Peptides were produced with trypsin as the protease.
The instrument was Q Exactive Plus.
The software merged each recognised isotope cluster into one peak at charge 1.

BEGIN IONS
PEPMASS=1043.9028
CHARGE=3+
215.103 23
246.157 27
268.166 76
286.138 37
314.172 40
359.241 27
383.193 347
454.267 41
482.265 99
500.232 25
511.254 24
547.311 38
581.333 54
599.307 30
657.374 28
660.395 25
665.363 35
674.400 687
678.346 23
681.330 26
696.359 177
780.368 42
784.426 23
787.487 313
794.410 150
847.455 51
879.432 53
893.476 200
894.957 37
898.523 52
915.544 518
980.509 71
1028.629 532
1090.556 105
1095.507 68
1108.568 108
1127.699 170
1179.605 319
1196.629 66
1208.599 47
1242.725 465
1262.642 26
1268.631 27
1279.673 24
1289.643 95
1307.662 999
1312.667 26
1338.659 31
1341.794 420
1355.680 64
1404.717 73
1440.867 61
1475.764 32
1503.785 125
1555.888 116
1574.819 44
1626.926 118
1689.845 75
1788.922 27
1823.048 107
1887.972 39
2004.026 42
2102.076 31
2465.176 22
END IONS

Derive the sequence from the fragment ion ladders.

For precursor m/z 1043.9028 and charge 3+: neutral mass 3128.687 Da.

Take water plus a proton (19.018) as the start and read the y series from the C-terminus:
y2 246.157: +227.139 = tentatively A + R, or L/I + N, or Q + V, order unknown
y3 359.241: +113.084 = L/I
y? 674.400: +315.159 = unidentified residues
y? 787.487: +113.087 = L/I
y? 915.544: +128.057 = Q
y? 1028.629: +113.085 = L/I
y? 1127.699: +99.070 = V
y? 1242.725: +115.026 = D
y? 1341.794: +99.069 = V
y? 1440.867: +99.073 = V
y? 1555.888: +115.021 = D
y? 1626.926: +71.038 = A
y? 1823.048: +196.122 = tentatively P + V, order unknown
From the last y ion to the intact peptide (MH+): 1306.65 = unidentified residues

b-ion series, N-terminus onward, starting at 1.007 (a proton):
b? 665.363: +664.356 = unidentified residues
b? 794.410: +129.047 = E
b? 893.476: +99.066 = V
b? 980.509: +87.033 = S
b? 1108.568: +128.059 = Q
b? 1179.605: +71.037 = A
b? 1307.662: +128.057 = Q
b? 1404.717: +97.055 = P
b? 1503.785: +99.068 = V
b? 1574.819: +71.034 = A
b? 1689.845: +115.026 = D
b? 1788.922: +99.077 = V
b? 1887.972: +99.050 = V
b? 2102.076: +214.104 = tentatively D + V, order unknown

That gives [664.356]EVSQAQPVADVVDVLQL[315.159]L[227.139]; these steps do not settle the rest. I and L are not distinguished.

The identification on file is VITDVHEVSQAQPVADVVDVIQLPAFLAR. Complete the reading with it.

The gap of 664.356 is VITDVH, calculated 664.354.
The gap of 315.159 is PAF, calculated 315.158.
The gap of 227.139 is AR, calculated 227.138.
Total: 3128.687 Da calculated, 3128.687 Da from the precursor.

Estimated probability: 99%
Interpreted peaks: 246.157 [y2], 359.241 [y3], 674.400 [y6], 787.487 [y7], 915.544 [y8], 1028.629 [y9], 1127.699 [y10], 1242.725 [y11], 1341.794 [y12], 1440.867 [y13], 1555.888 [y14], 1626.926 [y15], 1823.048 [y17], 665.363 [b6], 794.410 [b7], 893.476 [b8], 980.509 [b9], 1108.568 [b10], 1179.605 [b11], 1307.662 [b12], 1404.717 [b13], 1503.785 [b14], 1574.819 [b15], 1689.845 [b16], 1788.922 [b17], 894.957 [b17(2+)], 1887.972 [b18], 2102.076 [b20], 657.374 [y6-NH3], 898.523 [y8-NH3], 1090.556 [b10-H2O], 1289.643 [b12-H2O], 1279.673 [a12], 215.103 [int DV], 268.166 [int PVA], 286.138 [int VAD], 314.172 [int DVV], 383.193 [int PVAD], 482.265 [int PVADV], 581.333 [int PVADVV]